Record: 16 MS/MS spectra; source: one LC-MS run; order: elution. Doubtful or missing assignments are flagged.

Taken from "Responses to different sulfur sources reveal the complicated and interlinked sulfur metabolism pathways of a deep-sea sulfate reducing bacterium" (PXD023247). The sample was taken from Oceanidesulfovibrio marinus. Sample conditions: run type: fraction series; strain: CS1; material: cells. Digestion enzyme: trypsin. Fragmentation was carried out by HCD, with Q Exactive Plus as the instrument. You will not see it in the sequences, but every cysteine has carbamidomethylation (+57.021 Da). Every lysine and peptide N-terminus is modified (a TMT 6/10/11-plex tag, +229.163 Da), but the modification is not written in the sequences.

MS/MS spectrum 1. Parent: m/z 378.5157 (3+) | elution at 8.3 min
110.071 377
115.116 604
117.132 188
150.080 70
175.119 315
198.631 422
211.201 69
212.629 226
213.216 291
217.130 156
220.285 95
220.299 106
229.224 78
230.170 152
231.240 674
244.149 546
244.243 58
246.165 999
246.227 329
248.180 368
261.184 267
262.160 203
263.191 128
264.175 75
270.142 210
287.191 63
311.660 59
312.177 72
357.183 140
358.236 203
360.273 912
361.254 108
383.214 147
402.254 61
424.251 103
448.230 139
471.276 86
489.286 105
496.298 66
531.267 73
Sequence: GHDM[Oxidation]WSR 0.90
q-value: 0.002
Peak labels:
imm H 110.071
y1 175.119
b2²⁺ 212.629
b3²⁺ 270.142
intact tag 230.170
p-CH4SO³⁺ 357.183
y3 448.230
b2 424.251
y4-CH4SO 531.267
b1 287.191

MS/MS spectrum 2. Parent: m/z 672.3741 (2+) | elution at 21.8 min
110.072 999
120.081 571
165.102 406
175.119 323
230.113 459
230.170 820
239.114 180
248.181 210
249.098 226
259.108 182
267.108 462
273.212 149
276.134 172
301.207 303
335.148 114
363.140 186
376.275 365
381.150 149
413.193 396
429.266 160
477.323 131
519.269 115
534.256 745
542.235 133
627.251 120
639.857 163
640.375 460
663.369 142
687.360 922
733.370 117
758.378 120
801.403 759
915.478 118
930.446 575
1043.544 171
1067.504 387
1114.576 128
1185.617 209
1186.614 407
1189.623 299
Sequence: AGASGYMTK 0.90
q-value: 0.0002
Peak labels:
intact tag 230.170
y1 376.275
b1 301.207
y8 1043.544
b3 429.266
a1 273.212
p-H2O²⁺ 663.369
y2 477.323
y6 915.478

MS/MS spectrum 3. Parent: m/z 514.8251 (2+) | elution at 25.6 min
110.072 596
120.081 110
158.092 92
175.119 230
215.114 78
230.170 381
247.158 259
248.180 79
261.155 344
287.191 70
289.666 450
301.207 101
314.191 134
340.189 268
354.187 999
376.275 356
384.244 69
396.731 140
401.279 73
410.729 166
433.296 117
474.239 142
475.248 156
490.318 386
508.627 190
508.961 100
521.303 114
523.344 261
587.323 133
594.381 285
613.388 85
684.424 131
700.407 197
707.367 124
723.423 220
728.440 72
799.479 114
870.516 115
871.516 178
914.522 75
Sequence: AIAQALGR 0.90
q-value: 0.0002
Peak labels:
intact tag 230.170
y1 175.119
b5 684.424
b1 301.207
y1-NH3 158.092
b4 613.388
y2-NH3 215.114
y7 728.440
Likely interfering peptide: EDLLVNHGGK/3 at m/z 513.97, with y1 376.275, y2 433.296, b2 474.239, y3 490.318, b3 587.323, b4 700.407, b5 799.479

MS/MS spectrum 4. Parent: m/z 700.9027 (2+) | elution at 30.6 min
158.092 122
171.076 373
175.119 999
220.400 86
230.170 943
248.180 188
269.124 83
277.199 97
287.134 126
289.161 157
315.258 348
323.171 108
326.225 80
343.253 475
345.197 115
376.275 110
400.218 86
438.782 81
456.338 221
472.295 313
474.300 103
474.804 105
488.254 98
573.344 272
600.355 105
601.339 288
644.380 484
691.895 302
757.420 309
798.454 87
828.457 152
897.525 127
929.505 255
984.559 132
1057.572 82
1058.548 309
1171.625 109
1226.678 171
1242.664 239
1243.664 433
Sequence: IETAPGVSLER 0.99
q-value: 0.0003
Peak labels:
y1 175.119
intact tag 230.170
b4 644.380
b1 343.253
a1 315.258
b2 472.295
y10 1058.548
y7 757.420
p-H2O²⁺ 691.895
b3 573.344
y9 929.505
b10 1226.678
y8 828.457
b8 984.559
b7 897.525
y2-NH3 287.134
y1-NH3 158.092
b6 798.454
y3-NH3 400.218

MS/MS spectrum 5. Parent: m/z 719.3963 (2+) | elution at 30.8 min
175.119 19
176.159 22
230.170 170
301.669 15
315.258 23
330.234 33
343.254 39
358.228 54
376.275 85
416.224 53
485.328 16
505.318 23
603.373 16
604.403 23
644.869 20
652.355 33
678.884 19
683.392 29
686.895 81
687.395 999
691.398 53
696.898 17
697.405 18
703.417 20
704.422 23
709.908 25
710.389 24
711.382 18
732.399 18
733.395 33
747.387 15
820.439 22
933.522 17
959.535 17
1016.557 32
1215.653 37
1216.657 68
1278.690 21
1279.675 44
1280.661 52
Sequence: QM[Oxidation]LEWEK 0.90
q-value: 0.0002
Peak labels:
p-CH4SO²⁺ 687.395
intact tag 230.170
y1 376.275
b1 358.228
y3 691.398
a1 330.234
y6-CH4SO 1016.557
b4-CH4SO 683.392
p-H2O²⁺ 710.389
y2 505.318
y4 820.439
y5 933.522
b4 747.387

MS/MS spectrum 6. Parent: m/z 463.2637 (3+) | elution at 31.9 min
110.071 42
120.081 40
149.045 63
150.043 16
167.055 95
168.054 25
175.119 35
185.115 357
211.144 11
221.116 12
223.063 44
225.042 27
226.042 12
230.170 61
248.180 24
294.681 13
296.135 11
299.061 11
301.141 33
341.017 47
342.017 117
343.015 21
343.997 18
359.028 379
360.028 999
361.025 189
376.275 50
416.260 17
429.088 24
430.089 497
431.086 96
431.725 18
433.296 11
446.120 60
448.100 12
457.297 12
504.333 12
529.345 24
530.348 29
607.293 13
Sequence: LNLSQEDLAR 0.60
Peak labels:
intact tag 230.170
y1 175.119
b2 457.297

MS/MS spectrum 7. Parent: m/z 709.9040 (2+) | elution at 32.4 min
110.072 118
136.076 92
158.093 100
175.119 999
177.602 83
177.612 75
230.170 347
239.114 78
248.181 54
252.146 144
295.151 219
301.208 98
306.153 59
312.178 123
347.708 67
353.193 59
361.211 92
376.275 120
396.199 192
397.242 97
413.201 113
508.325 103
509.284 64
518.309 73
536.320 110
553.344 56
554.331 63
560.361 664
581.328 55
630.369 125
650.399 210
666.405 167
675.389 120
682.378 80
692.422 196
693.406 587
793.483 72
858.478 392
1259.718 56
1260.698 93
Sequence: MIGVTQNITGR 0.60
Peak labels:
y1 175.119
intact tag 230.170
y1-NH3 158.093
b1 361.211
Likely interfering peptide: ASLELDPSK/2 at m/z 709.42, with y1 376.275, y3 560.361, b4 630.369, y4 675.389, b6 858.478

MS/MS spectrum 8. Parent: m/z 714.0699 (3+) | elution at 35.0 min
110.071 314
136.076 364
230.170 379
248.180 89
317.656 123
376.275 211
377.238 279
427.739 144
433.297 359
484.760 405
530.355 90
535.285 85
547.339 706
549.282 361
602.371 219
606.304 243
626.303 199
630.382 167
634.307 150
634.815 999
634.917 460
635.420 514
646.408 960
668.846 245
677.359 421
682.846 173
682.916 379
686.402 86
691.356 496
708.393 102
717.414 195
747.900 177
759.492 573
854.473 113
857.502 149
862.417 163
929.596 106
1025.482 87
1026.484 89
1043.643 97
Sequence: FPGVSHNENGLIVNGK 0.99
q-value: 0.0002
Peak labels:
b10²⁺ 634.815
y4 646.408
y3 547.339
y5 759.492
b11²⁺ 691.356
b7²⁺ 484.760
intact tag 230.170
b8²⁺ 549.282
y2 433.297
imm H 110.071
b1 377.238
b9²⁺ 606.304
y1 376.275
b10-NH3²⁺ 626.303
b5 717.414
b12²⁺ 747.900
b11-NH3²⁺ 682.846
b4 630.382
b6²⁺ 427.739
b6 854.473
y7 929.596
p-NH3³⁺ 708.393
y8 1043.643

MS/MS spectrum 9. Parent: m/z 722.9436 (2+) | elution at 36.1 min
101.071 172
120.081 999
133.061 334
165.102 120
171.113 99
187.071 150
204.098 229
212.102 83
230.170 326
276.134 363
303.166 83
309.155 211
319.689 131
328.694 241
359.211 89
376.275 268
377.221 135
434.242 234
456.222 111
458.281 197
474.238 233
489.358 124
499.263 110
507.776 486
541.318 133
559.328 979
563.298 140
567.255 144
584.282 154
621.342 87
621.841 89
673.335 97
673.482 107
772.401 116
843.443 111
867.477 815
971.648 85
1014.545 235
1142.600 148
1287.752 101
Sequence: EDQAVAILK 0.99
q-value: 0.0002
Peak labels:
intact tag 230.170
y1 376.275
b2 474.238
imm Q 101.071
b3-H2O 584.282
y2 489.358
b5 772.401
b6 843.443
b2-H2O 456.222
y4 673.482
b4 673.335
b1 359.211
y7 971.648

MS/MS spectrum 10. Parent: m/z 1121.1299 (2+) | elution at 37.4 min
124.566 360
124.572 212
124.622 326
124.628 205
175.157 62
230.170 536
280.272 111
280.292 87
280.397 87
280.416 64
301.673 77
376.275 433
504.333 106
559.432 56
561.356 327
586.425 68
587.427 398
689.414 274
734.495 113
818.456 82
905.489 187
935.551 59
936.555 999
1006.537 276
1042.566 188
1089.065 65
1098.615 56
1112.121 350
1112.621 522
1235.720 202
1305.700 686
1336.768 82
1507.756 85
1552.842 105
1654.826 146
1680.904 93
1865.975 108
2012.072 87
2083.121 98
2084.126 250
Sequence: KFSDWITSEQGQK 0.99
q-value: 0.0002
Peak labels:
b4 936.555
y9 1305.700
intact tag 230.170
p-NH3²⁺ 1112.621
y1 376.275
b1 587.427
p-H2O²⁺ 1112.121
y3 561.356
y7 1006.537
y4 689.414
b6 1235.720
y6 905.489
y12 1654.826
b2 734.495
b12 1865.975
y2 504.333
b9 1552.842
b10 1680.904
y11 1507.756
y5 818.456
b7 1336.768
a1 559.432

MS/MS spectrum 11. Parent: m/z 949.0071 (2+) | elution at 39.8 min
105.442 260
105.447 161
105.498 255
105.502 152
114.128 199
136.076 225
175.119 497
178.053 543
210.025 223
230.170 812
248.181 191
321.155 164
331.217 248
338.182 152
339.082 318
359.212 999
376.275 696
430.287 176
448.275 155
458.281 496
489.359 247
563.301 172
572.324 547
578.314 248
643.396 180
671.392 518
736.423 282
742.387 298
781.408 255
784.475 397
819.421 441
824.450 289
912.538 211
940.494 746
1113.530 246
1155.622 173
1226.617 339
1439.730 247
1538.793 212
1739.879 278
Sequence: EVNVLQNEYLQYR 0.99
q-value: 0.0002
Peak labels:
b1 359.212
intact tag 230.170
p-NH3²⁺ 940.494
b3 572.324
b4 671.392
y1 175.119
b2 458.281
b5 784.475
y9 1226.617
y5 742.387
a1 331.217
y11 1439.730
y8 1113.530
imm Y 136.076
y12 1538.793
b6 912.538
a4 643.396
a2 430.287
b8 1155.622
y2-NH3 321.155
y2 338.182

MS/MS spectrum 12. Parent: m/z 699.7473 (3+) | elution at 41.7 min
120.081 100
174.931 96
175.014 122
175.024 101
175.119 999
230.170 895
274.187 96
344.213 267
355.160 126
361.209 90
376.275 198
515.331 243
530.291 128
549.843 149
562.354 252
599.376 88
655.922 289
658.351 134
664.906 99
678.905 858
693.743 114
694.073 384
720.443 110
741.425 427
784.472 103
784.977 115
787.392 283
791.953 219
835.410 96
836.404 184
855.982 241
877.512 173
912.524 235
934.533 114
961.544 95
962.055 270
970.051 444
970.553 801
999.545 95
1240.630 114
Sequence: NWQELVKPEQIVR 0.99
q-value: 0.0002
Peak labels:
y1 175.119
intact tag 230.170
b7²⁺ 678.905
y6 741.425
p-NH3³⁺ 694.073
y9²⁺ 655.922
b4 787.392
b12²⁺ 962.055
b1 344.213
y4 515.331
b10²⁺ 855.982
b11²⁺ 912.524
b9²⁺ 791.953
y12²⁺ 877.512
y7²⁺ 549.843
b3 658.351
b2 530.291
PEQ internal 355.160
y11²⁺ iso1 784.977
p-H2O³⁺ 693.743
y10²⁺ 720.443
y11²⁺ 784.472
y2 274.187
b6 999.545
y8²⁺ 599.376

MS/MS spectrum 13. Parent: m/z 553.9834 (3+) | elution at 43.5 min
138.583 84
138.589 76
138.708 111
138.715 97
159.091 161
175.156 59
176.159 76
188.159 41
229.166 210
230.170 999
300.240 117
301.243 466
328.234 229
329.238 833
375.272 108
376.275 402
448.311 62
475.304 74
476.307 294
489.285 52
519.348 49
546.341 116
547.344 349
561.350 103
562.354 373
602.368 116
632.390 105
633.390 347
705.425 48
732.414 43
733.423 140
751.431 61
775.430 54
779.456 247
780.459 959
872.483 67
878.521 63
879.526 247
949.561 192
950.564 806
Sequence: SATLWPGETVTLR 0.90
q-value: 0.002
Peak labels:
intact tag 230.170
imm W 159.091
b4 602.368
y8 872.483
y7 775.430
b3 489.285

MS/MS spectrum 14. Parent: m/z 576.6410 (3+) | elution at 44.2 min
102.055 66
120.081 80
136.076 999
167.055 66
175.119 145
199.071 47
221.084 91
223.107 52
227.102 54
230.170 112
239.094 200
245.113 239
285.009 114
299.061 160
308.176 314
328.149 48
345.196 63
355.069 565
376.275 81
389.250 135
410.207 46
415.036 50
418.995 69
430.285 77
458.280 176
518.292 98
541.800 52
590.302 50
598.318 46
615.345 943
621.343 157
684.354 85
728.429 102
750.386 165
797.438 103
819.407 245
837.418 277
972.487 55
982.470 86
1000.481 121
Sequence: DIYESYLPETLR 0.99
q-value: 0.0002
Peak labels:
imm Y 136.076
y5 615.345
y5²⁺ 308.176
b5 837.418
b5-H2O 819.407
b2 458.280
b4 750.386
b3 621.343
y1 175.119
y3 389.250
b6 1000.481
intact tag 230.170
y6 728.429
y4 518.292
b6-H2O 982.470
a2 430.285
imm E 102.055
b1 345.196
a6 972.487
PE internal 227.102
PET internal 328.149
y5-NH3 598.318

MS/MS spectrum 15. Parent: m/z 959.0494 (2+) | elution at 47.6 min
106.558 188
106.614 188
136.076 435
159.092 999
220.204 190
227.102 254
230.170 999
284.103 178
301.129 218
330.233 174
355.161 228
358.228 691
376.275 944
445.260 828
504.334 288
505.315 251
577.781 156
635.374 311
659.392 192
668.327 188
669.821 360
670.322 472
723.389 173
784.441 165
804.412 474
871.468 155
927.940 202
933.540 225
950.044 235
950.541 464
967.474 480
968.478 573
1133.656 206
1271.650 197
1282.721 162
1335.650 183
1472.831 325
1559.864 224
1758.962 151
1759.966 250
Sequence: QSPELSINALMQK 0.99
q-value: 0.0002
Peak labels:
intact tag 230.170
y1 376.275
b2 445.260
b1 358.228
p-NH3²⁺ 950.541
y11 1472.831
y3 635.374
y2 504.334
p-H2O²⁺ 950.044
y6 933.540
y12 1559.864
y8 1133.656
a1 330.233
b5 784.441
b10 1282.721
b6 871.468

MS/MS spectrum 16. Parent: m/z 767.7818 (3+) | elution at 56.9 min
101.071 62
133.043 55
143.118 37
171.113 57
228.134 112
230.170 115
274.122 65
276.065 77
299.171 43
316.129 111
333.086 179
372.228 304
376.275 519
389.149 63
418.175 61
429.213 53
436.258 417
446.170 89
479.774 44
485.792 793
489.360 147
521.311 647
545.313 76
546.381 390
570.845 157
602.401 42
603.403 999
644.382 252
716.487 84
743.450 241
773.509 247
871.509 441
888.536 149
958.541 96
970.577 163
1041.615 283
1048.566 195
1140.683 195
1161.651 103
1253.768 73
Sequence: LSDVVQVAVLCDGIGGLK 0.99
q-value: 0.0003
Peak labels:
y4 603.403
y1 376.275
b6 871.509
y7-NH3²⁺ 436.258
y3 546.381
b8 1041.615
b4 644.382
y6 773.509
b5 743.450
b9 1140.683
y8 1048.566
CDG internal 333.086
b7 970.577
y7 888.536
y2 489.360
intact tag 230.170
VQ internal 228.134
y9 1161.651
LCDG internal 446.170
y5 716.487
CD internal 276.065
b3 545.313
b10 1253.768
LC internal 274.122
LCD internal 389.149
imm Q 101.071
VA internal 171.113
imm C(cam) 133.043
QVA internal 299.171
VA-CO internal 143.118